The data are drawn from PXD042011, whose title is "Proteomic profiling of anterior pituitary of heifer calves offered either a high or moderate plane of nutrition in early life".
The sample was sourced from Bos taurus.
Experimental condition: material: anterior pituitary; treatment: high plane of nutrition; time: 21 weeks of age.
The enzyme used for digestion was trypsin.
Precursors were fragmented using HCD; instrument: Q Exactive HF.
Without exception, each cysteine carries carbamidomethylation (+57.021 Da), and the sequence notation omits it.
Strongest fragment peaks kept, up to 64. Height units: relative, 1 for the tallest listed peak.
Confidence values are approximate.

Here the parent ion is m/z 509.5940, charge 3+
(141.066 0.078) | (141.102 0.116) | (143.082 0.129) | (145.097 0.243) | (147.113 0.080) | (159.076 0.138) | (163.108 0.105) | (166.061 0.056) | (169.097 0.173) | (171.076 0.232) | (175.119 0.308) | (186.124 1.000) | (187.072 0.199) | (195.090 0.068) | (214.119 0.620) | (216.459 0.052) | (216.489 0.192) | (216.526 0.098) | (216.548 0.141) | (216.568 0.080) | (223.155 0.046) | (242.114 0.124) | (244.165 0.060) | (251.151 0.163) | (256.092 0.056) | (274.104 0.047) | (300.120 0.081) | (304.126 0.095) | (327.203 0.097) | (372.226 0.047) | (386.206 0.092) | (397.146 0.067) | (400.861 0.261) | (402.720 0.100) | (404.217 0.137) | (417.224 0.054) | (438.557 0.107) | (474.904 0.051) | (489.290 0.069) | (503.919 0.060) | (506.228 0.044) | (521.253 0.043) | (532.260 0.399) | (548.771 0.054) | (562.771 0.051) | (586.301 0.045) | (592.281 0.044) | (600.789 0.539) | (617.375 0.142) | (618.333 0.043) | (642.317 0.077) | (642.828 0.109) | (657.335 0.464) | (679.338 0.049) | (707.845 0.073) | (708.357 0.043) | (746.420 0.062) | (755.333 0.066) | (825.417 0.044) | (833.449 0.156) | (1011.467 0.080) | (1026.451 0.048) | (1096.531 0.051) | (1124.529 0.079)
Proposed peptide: NVIHGSDSVESARR (99%)
PTMs: none
Formula: C61H103N23O23
Theoretical neutral mass: 1525.7597 Da
Mass error: +0.3 ppm
Matched intensity: 54%
Cleavages seen: 7 of 13
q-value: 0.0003
Source protein: Nucleoside diphosphate kinase (NME3, A5PK70)
Observed mass: 1525.760 Da
Residues whose order the peaks leave open: N1-V2, G5-D7, S8-V9, S11-R13
Assignments: y1 (175.119) | y4 (489.290) | y5 (618.333) | y7^2 (402.720) | y10^2 (532.260) | y11^2 (600.789) | y11^3 (400.861) | y12^2 (657.335) | y12^3 (438.557) | b2 (214.119) | b3 (327.203) | y11-NH3^2 (592.281) | a2 (186.124) | precursor-NH3^3 (503.919) | int. SA-H2O (141.066) | int. SA (159.076) | int. HG (195.090) | int. IH-CO (223.155) | int. IH (251.151) | int. HGSD (397.146)